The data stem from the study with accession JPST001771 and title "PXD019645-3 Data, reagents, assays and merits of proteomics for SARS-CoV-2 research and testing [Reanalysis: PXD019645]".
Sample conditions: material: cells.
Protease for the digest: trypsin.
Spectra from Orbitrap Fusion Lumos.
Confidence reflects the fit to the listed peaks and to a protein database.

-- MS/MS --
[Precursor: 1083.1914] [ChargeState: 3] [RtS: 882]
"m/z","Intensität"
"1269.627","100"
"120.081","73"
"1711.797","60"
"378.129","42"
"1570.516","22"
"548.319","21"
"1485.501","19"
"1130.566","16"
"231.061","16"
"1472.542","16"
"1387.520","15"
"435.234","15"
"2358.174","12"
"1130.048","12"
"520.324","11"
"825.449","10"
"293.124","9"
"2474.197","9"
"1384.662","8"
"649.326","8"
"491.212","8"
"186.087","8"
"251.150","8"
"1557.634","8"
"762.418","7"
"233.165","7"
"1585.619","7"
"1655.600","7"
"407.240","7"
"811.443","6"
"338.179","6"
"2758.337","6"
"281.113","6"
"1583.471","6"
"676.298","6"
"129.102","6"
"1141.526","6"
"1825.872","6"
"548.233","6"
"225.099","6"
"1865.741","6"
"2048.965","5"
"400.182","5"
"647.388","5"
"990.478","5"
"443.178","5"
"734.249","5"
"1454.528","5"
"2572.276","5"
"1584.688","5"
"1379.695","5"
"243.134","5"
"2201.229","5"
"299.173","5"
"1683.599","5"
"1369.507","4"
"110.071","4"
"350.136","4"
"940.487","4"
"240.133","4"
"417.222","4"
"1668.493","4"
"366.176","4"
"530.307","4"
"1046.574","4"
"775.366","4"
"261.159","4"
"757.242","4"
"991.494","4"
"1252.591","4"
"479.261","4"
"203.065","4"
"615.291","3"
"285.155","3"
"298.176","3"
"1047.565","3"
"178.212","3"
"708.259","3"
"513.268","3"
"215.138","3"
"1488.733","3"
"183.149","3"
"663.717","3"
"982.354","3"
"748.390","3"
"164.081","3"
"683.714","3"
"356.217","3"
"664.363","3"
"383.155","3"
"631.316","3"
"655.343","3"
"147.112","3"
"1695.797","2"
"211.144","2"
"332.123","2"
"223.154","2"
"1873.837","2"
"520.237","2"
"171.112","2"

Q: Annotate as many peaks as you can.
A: 110.071 (H immonium); 120.081 (F immonium); 129.102 (y1-H2O+); 147.112 (y1+); 171.112 (int. LG); 183.149 (int. PL-CO); 186.087 (int. GQ); 203.065 (a2+); 211.144 (int. PL); 223.154 (int. HL-CO); 225.099 (int. SH); 231.061 (b2+); 233.165 (int. FL-CO); 251.150 (int. HL); 261.159 (int. FL); 285.155 (int. GQV); 298.176 (int. PLS); 299.173 (int. LGQ); 338.179 (int. LSH); 350.136 (a3+); 378.129 (b3+); 400.182 (int. GQVD); 417.222 (int. RPY); 435.234 (int. PLSH); 443.178 (int. PTED); 491.212 (b4+); 520.237 (a5+); 548.233 (b5+); 548.319 (int. PLSHL); 615.291 (int. PTMER); 655.343 (y5+); 676.298 (b6+); 775.366 (b7+); 811.443 (y6+); 940.487 (y7+); 1130.048 (y19++); 1252.591 (y10-NH3+); 1269.627 (y10+); 1384.662 (y11+); 1711.797 (y14+); 2048.965 (y17+); 2358.174 (y20+); 2572.276 (y22+)

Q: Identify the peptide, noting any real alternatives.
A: DDFLGQVDVPLSHLPTEDPTMERPYTFK
Assignment confidence: high